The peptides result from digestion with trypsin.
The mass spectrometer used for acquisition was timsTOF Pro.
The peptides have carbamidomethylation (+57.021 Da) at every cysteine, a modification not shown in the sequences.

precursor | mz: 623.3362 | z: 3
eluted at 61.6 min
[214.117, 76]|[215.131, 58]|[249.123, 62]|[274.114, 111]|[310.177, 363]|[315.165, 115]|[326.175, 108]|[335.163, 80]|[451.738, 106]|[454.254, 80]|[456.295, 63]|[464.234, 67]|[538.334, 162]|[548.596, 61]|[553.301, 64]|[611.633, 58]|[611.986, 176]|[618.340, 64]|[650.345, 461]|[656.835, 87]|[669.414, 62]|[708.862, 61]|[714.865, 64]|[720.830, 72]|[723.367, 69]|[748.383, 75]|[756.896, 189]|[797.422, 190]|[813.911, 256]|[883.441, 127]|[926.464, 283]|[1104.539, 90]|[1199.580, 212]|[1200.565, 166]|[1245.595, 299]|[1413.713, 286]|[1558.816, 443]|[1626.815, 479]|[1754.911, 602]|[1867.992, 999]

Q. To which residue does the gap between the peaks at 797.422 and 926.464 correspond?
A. The spacing comes out at 129.042. That corresponds to glutamate (E), residue mass 129.043.

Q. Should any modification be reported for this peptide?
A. None.

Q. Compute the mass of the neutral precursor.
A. 1866.987 Da [(m/z − 1.00728) × 3].

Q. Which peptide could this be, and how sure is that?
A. LKNVTLSWEFPKDYK (confident, 99%)

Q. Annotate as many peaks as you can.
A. {"214.117": "internal-NV", "310.177": "y2", "315.165": "internal-NVT", "538.334": "b5-H2O", "553.301": "y4", "650.345": "y5", "656.835": "y10(2+)", "748.383": "y12-NH3(2+)", "756.896": "y12(2+)", "797.422": "y6", "813.911": "y13(2+)", "926.464": "y7", "1199.580": "y9", "1413.713": "y11", "1558.816": "b13", "1626.815": "y13", "1754.911": "y14", "1867.992": "precursor"}

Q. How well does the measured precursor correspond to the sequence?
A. Computed m/z 623.3366, giving -0.6 ppm error.

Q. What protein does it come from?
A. TonB-linked outer membrane protein, SusC/RagA family (SAMN05444388_11091, A0A1M5SQC9), residues 1168 to 1182.

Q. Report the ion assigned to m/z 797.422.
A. m/z 797.422 is y6: the last 6 residues (FPKDYK), charge 1+.